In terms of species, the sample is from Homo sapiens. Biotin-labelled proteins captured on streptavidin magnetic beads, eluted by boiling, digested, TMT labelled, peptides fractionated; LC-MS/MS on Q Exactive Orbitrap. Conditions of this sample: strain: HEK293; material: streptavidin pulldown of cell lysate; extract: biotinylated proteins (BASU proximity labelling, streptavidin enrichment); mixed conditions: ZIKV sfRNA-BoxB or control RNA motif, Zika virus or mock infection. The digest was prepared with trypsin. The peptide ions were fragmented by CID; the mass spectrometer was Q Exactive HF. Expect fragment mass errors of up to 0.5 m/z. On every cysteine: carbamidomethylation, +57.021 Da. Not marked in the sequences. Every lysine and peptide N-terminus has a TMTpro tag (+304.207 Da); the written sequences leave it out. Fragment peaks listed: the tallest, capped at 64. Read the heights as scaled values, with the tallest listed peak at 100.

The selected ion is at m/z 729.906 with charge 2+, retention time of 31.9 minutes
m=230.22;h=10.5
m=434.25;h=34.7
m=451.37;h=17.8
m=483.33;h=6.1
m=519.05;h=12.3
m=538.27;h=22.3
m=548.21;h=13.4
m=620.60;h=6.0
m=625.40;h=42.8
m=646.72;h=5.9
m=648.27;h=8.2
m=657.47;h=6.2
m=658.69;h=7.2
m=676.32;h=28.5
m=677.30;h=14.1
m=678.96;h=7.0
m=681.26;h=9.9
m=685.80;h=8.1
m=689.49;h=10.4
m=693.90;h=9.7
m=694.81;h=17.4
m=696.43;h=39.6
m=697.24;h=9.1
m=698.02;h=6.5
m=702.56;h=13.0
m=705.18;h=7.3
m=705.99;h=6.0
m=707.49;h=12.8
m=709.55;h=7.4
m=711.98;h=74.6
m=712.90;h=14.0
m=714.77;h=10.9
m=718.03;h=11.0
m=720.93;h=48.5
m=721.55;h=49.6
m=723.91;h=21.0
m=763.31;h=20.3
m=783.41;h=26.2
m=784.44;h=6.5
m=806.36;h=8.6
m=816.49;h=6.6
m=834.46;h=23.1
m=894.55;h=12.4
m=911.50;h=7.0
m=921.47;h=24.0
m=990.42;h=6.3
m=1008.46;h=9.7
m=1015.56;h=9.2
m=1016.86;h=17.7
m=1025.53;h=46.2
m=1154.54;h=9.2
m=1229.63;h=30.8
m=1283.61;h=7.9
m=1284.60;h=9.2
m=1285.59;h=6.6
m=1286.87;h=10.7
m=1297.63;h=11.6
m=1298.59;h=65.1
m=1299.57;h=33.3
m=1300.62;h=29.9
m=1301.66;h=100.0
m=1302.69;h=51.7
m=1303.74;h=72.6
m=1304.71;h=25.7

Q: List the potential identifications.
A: ENQSASSK
Reliability: almost certain

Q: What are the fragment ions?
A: 434.25 -> b1+ | 451.37 -> y1+ | 538.27 -> y2+ | 548.21 -> b2+ | 625.40 -> y3+ | 648.27 -> a3+ | 676.32 -> b3+ | 677.30 -> b3+ isotope | 696.43 -> y4+ | 697.24 -> y4+ isotope | 720.93 -> precursor-H2O++ | 763.31 -> b4+ | 783.41 -> y5+ | 784.44 -> y5+ isotope | 816.49 -> b5-H2O+ | 834.46 -> b5+ | 894.55 -> y6-NH3+ | 911.50 -> y6+ | 921.47 -> b6+ | 990.42 -> b7-H2O+ | 1008.46 -> b7+ | 1025.53 -> y7+